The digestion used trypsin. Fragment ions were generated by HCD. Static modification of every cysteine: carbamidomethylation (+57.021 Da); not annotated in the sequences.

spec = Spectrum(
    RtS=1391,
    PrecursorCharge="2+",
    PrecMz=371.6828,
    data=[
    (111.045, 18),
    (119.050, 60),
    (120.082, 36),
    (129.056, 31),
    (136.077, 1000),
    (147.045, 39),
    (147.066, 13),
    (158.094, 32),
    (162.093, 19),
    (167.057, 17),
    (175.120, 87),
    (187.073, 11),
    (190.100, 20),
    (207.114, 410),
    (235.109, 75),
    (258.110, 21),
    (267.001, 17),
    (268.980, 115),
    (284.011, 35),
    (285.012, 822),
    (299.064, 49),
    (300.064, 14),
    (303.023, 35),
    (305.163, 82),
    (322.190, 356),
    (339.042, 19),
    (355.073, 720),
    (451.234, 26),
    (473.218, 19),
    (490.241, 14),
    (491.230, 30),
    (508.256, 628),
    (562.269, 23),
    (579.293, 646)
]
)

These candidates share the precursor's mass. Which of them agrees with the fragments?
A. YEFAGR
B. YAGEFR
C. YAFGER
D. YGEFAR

YAGEFR (B). Matching b and y ions: 2 for A, 6 for B, 4 for C and 2 for D.

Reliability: confident
Explained peaks: {"175.12": "y_1", "322.19": "y_2", "451.23": "y_3", "508.26": "y_4", "579.29": "y_5", "235.11": "b_2", "158.09": "y_1-NH3", "305.16": "y_2-NH3", "490.24": "y_4-H2O", "491.23": "y_4-NH3", "562.27": "y_5-NH3", "207.11": "a_2", "187.07": "int. GE", "258.11": "int. AGE", "120.08": "imm. F", "136.08": "imm. Y"}